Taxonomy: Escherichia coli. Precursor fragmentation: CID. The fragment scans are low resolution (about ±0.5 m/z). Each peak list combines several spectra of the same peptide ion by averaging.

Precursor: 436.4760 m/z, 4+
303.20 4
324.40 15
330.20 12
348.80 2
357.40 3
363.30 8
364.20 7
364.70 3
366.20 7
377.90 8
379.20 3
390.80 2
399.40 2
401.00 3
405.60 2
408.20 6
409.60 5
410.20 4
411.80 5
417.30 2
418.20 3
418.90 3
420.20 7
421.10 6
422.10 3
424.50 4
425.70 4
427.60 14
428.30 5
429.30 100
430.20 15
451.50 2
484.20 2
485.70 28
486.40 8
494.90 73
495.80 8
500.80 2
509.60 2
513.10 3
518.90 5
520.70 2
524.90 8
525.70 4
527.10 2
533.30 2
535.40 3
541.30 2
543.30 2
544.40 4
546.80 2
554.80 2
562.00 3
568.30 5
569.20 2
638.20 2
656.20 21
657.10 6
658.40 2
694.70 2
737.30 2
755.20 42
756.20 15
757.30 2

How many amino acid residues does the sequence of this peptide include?
17 residues.

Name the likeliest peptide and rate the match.
VAALEGDVLGSYQHGAR (near certain, 99%)

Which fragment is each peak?
303.20 → y(3)
330.20 → y(9)+++
363.30 → y(10)+++
429.30 → y(8)-H2O++
484.20 → b(5)
485.70 → y(9)-H2O++
494.90 → y(9)++
568.30 → y(5)
569.20 → y(5) iso1
656.20 → b(7)
657.10 → b(7) iso1
755.20 → b(8)
756.20 → b(8) iso1

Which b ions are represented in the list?
b5, b7 and b8.

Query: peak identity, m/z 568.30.
The ion y(5) gives the peak at m/z 568.30; it corresponds to the last 5 residues (QHGAR), charge 1+.